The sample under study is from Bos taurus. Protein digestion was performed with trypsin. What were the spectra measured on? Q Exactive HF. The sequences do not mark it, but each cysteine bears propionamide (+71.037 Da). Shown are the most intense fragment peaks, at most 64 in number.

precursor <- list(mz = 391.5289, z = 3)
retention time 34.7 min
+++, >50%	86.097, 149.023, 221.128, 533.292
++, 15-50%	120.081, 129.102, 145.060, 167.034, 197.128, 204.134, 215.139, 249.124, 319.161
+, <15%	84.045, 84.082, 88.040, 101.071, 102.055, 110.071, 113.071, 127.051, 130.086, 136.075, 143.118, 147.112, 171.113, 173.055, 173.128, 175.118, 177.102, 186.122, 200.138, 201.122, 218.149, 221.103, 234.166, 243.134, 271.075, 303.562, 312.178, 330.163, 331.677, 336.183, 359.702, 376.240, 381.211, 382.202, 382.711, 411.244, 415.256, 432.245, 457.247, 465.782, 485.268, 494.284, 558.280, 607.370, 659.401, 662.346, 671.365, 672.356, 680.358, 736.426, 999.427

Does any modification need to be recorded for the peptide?
Yes, the peptide has oxidation on M7.

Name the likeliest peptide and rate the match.
DGSLELM(ox)VHR, probability 99%

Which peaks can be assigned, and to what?
84.045 (Imm-E-H2O); 86.097 (Imm-L/I); 88.040 (a1); 102.055 (Imm-E); 110.071 (Imm-H); 145.060 (a2); 173.055 (b2); 175.118 (y1); 312.178 (y2); 330.163 (int SLE); 336.183 (y5(2+)); 411.244 (y3); 457.247 (y7(2+)); 494.284 (y4-CH4SO); 558.280 (y4); 607.370 (y5-CH4SO); 671.365 (y5)

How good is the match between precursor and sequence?
Theory gives m/z 391.5291; the error is then -0.6 ppm.

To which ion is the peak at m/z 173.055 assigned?
m/z 173.055 is due to b2, that is, the first 2 residues (DG), charge 1+.

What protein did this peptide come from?
Lysosomal alpha-mannosidase (MAN2B1, Q29451), residues 795 to 804.